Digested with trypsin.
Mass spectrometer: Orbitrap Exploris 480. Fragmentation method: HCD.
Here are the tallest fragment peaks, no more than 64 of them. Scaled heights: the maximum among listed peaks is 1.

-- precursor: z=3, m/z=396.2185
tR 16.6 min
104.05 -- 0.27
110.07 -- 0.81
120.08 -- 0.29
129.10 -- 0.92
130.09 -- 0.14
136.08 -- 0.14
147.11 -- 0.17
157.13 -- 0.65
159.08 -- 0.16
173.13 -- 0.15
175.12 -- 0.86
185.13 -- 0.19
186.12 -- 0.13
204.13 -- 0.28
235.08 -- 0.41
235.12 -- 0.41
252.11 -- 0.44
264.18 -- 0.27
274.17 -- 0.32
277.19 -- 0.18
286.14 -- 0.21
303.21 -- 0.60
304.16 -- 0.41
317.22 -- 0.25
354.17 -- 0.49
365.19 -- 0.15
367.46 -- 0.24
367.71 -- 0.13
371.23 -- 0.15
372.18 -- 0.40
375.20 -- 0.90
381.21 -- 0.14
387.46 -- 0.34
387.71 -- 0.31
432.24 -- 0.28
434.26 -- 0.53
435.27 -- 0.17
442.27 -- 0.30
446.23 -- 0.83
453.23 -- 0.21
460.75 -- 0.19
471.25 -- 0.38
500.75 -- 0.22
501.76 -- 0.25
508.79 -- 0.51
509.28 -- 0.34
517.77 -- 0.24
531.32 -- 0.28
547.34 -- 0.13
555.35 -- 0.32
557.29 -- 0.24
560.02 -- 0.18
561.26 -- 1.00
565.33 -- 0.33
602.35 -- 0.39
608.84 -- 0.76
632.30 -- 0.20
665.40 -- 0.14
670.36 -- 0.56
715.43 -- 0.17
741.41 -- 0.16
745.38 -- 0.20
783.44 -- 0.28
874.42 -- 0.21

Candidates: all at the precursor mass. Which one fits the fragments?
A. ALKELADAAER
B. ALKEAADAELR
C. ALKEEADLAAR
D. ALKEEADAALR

It's A: ALKELADAAER. b and y ions matched in the spectrum: 13 for A, 6 for B, 7 for C and 6 for D.

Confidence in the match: 99%
Peak assignments: 561.26 is y5 | 375.20 is y3 | 175.12 is y1 | 446.23 is y4 | 157.13 is a2 | 304.16 is y2 | 555.35 is b5 | 442.27 is b4 | 501.76 is y9^2+ | 874.42 is y8 | 632.30 is y6 | 745.38 is y7 | 185.13 is b2 | 741.41 is b7